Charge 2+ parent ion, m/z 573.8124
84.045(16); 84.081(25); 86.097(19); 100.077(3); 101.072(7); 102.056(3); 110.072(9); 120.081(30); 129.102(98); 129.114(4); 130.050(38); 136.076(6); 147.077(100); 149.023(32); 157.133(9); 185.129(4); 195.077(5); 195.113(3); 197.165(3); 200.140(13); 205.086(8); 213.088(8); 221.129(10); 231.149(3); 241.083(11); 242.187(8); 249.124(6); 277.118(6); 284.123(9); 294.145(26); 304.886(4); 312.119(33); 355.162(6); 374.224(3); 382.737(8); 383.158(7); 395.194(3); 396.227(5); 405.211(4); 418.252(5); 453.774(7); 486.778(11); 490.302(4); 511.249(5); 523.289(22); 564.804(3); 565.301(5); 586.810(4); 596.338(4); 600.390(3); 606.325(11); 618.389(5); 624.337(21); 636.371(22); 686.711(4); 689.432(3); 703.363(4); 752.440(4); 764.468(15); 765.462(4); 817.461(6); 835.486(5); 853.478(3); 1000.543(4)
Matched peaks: y1 at 147.077, y2 at 294.145, y3 at 395.194, y4 at 523.289, y5 at 636.371, y6 at 764.468, y6++ at 382.737, y7++ at 418.252, y8++ at 453.774, b2 at 241.083, b3 at 312.119, b4 at 383.158, b5 at 511.249, b6 at 624.337, b7 at 752.440, b8 at 853.478, b9 at 1000.543, y1-NH3 at 130.050, y2-NH3 at 277.118, y6-NH3++ at 374.224, b6-H2O at 606.325, a1 at 84.045, a2 at 213.088, a3 at 284.123, a4 at 355.162, a6 at 596.338, parent-H2O++ at 564.804, parent-NH3++ at 565.301, AK internal at 200.140, TF-CO internal at 221.129, KI internal at 242.187, TF internal at 249.124, IKTF internal at 490.302, Imm-K-NH3 at 84.081, Imm-L/I at 86.097, Imm-Q at 101.072, Imm-E at 102.056, Imm-F at 120.081
Match: [Gln->pyro-Glu]-QEAAKIKTFQ
Confidence: near certain
Calculated monoisotopic mass: 1145.6081 Da; Mass error: +1.9 ppm; Matched intensity: 68%; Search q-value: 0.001; Protein match: Succinate dehydrogenase [ubiquinone] iron-sulfur subunit, mitochondrial (HERILL_LOCUS1137, A0A7R8YLR9); Location: 31-40; Protein's organism: Hermetia illucens; Measured neutral mass: 1145.610 Da; Order not fixed by the main ion series: Q1-E2

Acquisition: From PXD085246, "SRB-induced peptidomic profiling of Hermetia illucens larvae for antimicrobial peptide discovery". organism=Hermetia illucens. These peptides were analyzed without prior protease digestion. Measured on Q Exactive HF-X (HCD).